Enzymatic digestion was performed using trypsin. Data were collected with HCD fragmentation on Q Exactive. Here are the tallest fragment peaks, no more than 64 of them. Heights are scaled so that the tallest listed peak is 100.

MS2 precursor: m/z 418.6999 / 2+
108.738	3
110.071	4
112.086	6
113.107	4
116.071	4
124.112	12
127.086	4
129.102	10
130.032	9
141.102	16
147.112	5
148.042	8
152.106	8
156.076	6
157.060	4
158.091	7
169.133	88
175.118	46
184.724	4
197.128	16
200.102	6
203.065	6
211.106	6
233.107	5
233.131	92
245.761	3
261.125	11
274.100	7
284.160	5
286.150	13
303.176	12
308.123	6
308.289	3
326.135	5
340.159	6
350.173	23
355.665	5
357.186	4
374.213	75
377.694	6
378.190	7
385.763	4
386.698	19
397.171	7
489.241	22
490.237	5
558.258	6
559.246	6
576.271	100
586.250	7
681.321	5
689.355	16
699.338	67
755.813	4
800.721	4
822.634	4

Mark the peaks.
175.118 -> y1 +R; 303.176 -> y2 +Q; 374.213 -> y3 +A; 489.241 -> y4 +D; 576.271 -> y5 +S; 689.355 -> y6 +L; 261.125 -> b2 +M[+15.9949]L; 158.091 -> y1-NH3; 286.150 -> y2-NH3; 357.186 -> y3-NH3; 558.258 -> y5-H2O; 559.246 -> y5-NH3; 197.128 -> b2-CH4SO; 284.160 -> b3-CH4SO; 233.131 -> a2; 386.698 -> prec-CH4SO^2; 200.102 -> int AQ; 203.065 -> int SD; 274.100 -> int SDA; 112.086 -> Imm-R-NH3

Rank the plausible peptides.
M[+15.9949]LSDAQR
Probability: 0.99

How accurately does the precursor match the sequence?
From the calculated m/z, 418.7002, an error of -0.7 ppm follows.